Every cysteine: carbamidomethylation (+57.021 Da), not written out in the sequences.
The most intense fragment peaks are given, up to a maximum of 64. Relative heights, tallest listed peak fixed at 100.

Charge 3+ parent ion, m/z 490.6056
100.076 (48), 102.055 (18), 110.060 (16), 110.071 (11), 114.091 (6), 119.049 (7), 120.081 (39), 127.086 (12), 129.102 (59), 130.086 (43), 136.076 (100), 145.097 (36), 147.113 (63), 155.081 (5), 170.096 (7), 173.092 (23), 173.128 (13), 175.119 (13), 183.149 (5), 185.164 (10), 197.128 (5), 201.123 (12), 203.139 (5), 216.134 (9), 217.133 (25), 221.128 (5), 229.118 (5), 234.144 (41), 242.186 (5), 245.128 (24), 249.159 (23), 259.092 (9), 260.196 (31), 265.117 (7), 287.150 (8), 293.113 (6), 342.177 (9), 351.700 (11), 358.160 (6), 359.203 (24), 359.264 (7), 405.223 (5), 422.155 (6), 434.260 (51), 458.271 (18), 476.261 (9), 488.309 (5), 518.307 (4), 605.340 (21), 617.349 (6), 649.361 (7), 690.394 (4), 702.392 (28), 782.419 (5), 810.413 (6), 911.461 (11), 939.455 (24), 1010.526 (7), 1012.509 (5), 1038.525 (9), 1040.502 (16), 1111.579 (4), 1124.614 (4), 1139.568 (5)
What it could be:
1. ATFRLTYEEVLK (prob. 99%)
Monoisotopic mass: 1468.7926 Da
Error: +1.6 ppm
Intensity explained: 45%
Backbone bonds with an ion: 8 of 11
Stretches of unproven order: A1-T2, F3-R4, L5-T6
Assignments: imm. E (102.055) | imm. F (120.081) | y1-H2O (129.102) | y1-NH3 (130.086) | imm. Y (136.076) | a2 (145.097) | y1 (147.113) | b2-H2O (155.081) | b2 (173.092) | y2-H2O (242.186) | y2 (260.196) | int. EEV (358.160) | y3 (359.264) | int. TFR (405.223) | int. YEE (422.155) | b4 (476.261) | y4 (488.309) | int. TFRL (518.307) | y5 (617.349) | y10 2+ (649.361) | b6 (690.394)
Another precursor seems to contribute: YLPFVPSR/2 at m/z 489.77, with y1 (175.119) | y3 (359.203) | y4 (458.271) | y5 (605.340) | y6 (702.392)

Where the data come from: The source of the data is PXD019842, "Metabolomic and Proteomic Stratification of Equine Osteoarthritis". Organism: Equus caballus. Synovial fluid from horses with varying osteoarthritis severity was analysed by label-free proteomics, both native and after ProteoMiner depletion. The study aims to find protein markers that stratify osteoarthritis severity. Conditions of this sample: material: synovial fluid; extract: ProteoMiner depleted. Proteolysis: trypsin. The measurements were made on Q Exactive.